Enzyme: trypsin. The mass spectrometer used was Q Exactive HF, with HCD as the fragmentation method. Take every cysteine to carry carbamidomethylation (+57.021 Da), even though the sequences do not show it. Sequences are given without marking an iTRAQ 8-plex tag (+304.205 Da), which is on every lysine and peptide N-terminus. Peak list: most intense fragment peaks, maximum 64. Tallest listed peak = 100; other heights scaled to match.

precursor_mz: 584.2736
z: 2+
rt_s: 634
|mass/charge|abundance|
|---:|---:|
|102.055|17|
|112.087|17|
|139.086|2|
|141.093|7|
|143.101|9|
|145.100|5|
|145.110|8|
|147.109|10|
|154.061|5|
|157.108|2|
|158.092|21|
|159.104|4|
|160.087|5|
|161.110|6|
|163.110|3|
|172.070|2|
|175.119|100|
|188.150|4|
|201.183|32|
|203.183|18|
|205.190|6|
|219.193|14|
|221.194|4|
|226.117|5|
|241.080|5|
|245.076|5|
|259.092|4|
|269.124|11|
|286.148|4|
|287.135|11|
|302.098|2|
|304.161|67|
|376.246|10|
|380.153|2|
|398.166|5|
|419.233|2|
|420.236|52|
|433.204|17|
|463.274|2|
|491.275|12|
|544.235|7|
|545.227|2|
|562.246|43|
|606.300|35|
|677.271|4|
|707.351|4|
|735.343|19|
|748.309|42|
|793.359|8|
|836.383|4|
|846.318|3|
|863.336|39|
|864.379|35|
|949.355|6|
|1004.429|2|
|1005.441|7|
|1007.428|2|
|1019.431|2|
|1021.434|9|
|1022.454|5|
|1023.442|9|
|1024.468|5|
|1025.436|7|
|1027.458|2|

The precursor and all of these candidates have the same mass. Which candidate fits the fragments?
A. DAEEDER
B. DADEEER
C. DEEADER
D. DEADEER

DADEEER, listed as B. The b and y ions that match come to 7 for A, 11 for B, 5 for C and 7 for D.

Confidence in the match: near certain
Peak assignments: 175.119 y1 +R, 304.161 y2 +E, 433.204 y3 +E, 562.246 y4 +E, 677.271 y5 +D, 748.309 y6 +A, 420.236 b1 +D, 491.275 b2 +A, 606.300 b3 +D, 735.343 b4 +E, 864.379 b5 +E, 157.108 y1-H2O, 158.092 y1-NH3, 286.148 y2-H2O, 287.135 y2-NH3, 544.235 y4-H2O, 463.274 a2, 707.351 a4, 241.080 internal EE-H2O, 245.076 internal DE, 259.092 internal EE, 102.055 imm E, 112.087 imm R-NH3